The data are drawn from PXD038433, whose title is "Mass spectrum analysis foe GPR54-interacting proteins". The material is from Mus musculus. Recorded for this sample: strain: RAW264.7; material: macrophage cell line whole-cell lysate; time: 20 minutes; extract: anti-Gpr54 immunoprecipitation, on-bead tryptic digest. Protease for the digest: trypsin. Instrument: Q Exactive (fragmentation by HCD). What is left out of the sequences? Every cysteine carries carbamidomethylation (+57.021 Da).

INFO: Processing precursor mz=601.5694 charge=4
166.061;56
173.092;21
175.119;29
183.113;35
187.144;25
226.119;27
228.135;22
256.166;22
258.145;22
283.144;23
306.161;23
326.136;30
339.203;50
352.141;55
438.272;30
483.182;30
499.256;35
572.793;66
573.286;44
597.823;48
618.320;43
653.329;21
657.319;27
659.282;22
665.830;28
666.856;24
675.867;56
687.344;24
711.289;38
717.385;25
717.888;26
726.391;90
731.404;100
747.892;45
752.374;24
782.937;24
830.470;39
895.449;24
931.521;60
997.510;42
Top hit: (+27.99)-HWMLDKLTGVFAPRPSTGPHK
P(correct): 35%
Could also be: something unlisted - 65%
Assignments:
- 726.391: y(14)^2+
- 675.867: y(13)^2+
- 166.061: b(1)
- 352.141: b(2)
- 597.823: y(11)^2+
- 711.289: b(5)
- 483.182: b(3)
- 717.888: y(14)-H2O^2+ M+1
- 717.385: y(14)-H2O^2+
- 782.937: y(15)^2+
- 258.145: int TGV